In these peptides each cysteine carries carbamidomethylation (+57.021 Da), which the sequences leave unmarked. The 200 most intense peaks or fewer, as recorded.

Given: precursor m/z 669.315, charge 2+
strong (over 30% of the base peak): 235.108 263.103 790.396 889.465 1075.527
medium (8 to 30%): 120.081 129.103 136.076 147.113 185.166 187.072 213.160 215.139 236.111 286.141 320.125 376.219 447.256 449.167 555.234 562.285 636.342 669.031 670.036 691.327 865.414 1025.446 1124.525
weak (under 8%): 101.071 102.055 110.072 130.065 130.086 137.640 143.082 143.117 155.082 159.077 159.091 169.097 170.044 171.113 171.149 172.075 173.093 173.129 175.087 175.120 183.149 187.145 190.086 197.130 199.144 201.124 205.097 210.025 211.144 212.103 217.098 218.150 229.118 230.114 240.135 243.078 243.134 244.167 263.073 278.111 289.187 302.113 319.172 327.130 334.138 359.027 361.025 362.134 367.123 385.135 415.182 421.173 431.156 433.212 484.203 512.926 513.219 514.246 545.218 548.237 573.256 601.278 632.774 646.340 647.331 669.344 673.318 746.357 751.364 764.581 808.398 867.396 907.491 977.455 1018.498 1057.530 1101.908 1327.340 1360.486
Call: DFGEVVEDASAAK (prob. 0.99)
Modified residues: none; Calculated monoisotopic mass: 1336.6147 Da; Share of listed intensity explained: 67%; Backbone bonds with an ion: 11 of 12; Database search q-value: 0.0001; Protein match: 4a-hydroxytetrahydrobiopterin dehydratase (BJF96_g209, A0A2J8CHT0); Residues: 135-147; Protein's organism: Verticillium dahliae
Peaks accounted for: [(147.113, "y1"), (218.150, "y2"), (289.187, "y3"), (376.219, "y4"), (447.256, "y5"), (562.285, "y6"), (691.327, "y7"), (790.396, "y8"), (889.465, "y9"), (1018.498, "y10"), (1075.527, "y11"), (263.103, "b2"), (320.125, "b3"), (449.167, "b4"), (548.237, "b5"), (129.103, "y1-H2O"), (130.086, "y1-NH3"), (201.124, "y2-NH3"), (673.318, "y7-H2O"), (302.113, "b3-H2O"), (431.156, "b4-H2O"), (235.108, "a2"), (421.173, "a4"), (143.082, "internal-AA"), (159.077, "internal-AS"), (171.149, "internal-VV-CO"), (187.072, "internal-GE"), (199.144, "internal-VV"), (205.097, "internal-FG"), (212.103, "internal-ASA-H2O"), (229.118, "internal-EV"), (230.114, "internal-ASA"), (286.141, "internal-GEV"), (334.138, "internal-FGE"), (415.182, "internal-VEDA"), (102.055, "imm E"), (120.081, "imm F"), (236.111, "a2 13C")]

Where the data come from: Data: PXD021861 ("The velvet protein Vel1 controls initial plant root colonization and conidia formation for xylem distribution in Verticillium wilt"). Material from Verticillium dahliae JR2 was analysed. Recorded for this sample: strain: JR2; material: mycelium; medium: potato dextrose medium; time: 72 h growth; extract: GFP-Trap affinity pull-down. Enzymatic digestion was performed using trypsin. Acquisition was done on Q Exactive HF. The software merged each recognised isotope cluster into one peak at charge 1.